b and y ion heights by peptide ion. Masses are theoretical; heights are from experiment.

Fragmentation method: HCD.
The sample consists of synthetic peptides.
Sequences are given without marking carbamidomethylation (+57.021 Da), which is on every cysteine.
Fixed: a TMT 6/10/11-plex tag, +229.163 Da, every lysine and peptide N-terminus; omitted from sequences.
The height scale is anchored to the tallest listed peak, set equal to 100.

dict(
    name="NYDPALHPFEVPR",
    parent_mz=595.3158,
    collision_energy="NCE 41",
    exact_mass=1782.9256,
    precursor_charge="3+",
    peak_list=[(175.119,14,"y1"),(272.172,16,"y2"),(344.213,14,"b1"),(371.240,17,"y3"),(372.706,5,"y6(2+)"),(500.283,12,"y4"),(507.276,14,"b2"),(622.303,100,"b3"),(647.351,22,"y5"),(719.356,10,"b4"),(744.404,84,"y6"),(790.393,48,"b5"),(881.463,9,"y7"),(903.477,16,"b6"),(994.547,2,"y8"),(1162.637,2,"y10")]
)

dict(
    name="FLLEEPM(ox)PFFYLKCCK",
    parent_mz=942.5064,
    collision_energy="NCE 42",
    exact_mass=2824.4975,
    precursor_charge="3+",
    peak_list=[(376.276,15,"y1"),(377.239,100,"b1"),(490.323,77,"b2"),(527.301,5,"y4(2+)"),(536.306,14,"y2"),(583.843,5,"y5(2+)"),(603.407,45,"b3"),(665.375,6,"y6(2+)"),(696.337,26,"y3"),(732.449,53,"b4"),(738.909,4,"y7(2+)"),(812.443,1,"y8(2+)"),(860.970,10,"y9(2+)"),(861.492,52,"b5"),(958.545,7,"b6"),(1053.595,10,"y4"),(1105.580,2,"b7"),(1166.679,6,"y5"),(1329.742,5,"y6"),(1476.811,2,"y7")]
)

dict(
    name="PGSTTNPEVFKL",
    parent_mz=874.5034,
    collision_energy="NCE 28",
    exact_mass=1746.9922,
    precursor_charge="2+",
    peak_list=[(384.244,15,"b2"),(471.276,20,"b3"),(489.360,26,"y2"),(572.324,19,"b4"),(636.428,32,"y3"),(673.372,19,"b5"),(735.497,20,"y4"),(787.415,65,"b6"),(808.956,100,"b11(2+)"),(961.592,46,"y6"),(1013.510,19,"b8"),(1075.635,11,"y7"),(1112.578,18,"b9"),(1176.683,9,"y8"),(1259.647,9,"b10"),(1277.730,8,"y9"),(1364.762,5,"y10")]
)

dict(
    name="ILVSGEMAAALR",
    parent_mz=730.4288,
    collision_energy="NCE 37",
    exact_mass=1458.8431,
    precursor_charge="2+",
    peak_list=[(175.119,56,"y1"),(288.203,5,"y2"),(343.254,86,"b1"),(359.240,5,"y3"),(430.277,5,"y4"),(456.338,68,"b2"),(501.314,6,"y5"),(555.407,41,"b3"),(632.355,27,"y6"),(642.439,14,"b4"),(699.460,8,"b5"),(761.397,4,"y7"),(818.419,22,"y8"),(828.503,54,"b6"),(905.451,63,"y9"),(959.543,21,"b7"),(1004.519,61,"y10"),(1030.580,23,"b8"),(1101.618,21,"b9"),(1117.603,100,"y11"),(1172.655,20,"b10")]
)

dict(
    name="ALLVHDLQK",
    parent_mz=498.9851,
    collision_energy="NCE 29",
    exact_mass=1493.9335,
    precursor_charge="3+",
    peak_list=[(301.207,1,"b1"),(376.276,20,"y1"),(382.255,28,"b5(2+)"),(414.291,5,"b2"),(435.256,32,"y5(2+)"),(439.768,100,"b6(2+)"),(484.790,2,"y6(2+)"),(496.311,21,"b7(2+)"),(504.334,33,"y2"),(527.375,23,"b3"),(560.340,8,"b8(2+)"),(617.418,22,"y3"),(626.444,41,"b4"),(732.445,24,"y4"),(763.503,1,"b5"),(869.504,3,"y5")]
)

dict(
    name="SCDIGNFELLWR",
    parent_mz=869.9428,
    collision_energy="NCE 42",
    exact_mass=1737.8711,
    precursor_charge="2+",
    peak_list=[(175.119,77,"y1"),(317.202,22,"b1"),(361.198,20,"y2"),(474.282,10,"y3"),(477.233,15,"b2"),(587.366,27,"y4"),(592.260,100,"b3"),(705.344,21,"b4"),(716.409,5,"y5"),(762.365,21,"b5"),(863.477,5,"y6"),(876.408,42,"b6"),(977.520,2,"y7"),(1023.477,11,"b7"),(1034.542,10,"y8"),(1147.626,24,"y9"),(1152.519,26,"b8"),(1262.653,3,"y10"),(1265.603,6,"b9"),(1378.687,1,"b10"),(1422.683,3,"y11")]
)

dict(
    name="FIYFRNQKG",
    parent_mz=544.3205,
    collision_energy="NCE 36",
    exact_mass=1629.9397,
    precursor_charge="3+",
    peak_list=[(377.239,53,"b1"),(416.254,6,"y5(2+)"),(433.297,53,"y2"),(478.781,29,"b5(2+)"),(489.788,6,"y6(2+)"),(490.323,100,"b2"),(535.803,6,"b6(2+)"),(561.356,29,"y3"),(571.319,24,"y7(2+)"),(627.861,41,"y8(2+)"),(653.386,88,"b3"),(675.399,65,"y4"),(800.454,24,"b4")]
)